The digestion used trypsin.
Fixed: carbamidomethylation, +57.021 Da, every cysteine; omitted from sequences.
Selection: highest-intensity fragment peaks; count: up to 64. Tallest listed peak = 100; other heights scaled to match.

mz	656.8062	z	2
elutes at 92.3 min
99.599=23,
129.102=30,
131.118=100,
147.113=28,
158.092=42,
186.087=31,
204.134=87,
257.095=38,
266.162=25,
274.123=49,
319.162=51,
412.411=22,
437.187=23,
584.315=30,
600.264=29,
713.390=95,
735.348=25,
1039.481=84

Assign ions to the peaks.
y1-H2O: 129.102
y1: 147.113
y2: 204.134
int. HK: 266.162
b2: 274.123
y3: 319.162
b3: 437.187
y5: 584.315
y9++: 600.264
y8: 1039.481

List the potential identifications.
ICYYEHKDGK
Posterior probability: 99%

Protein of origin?
Sodium:calcium antiporter (C2R72_01305, A0A2T6VUP8, Helicobacter pylori), residues 96 to 105 (not unique: other genes encoding it, 6).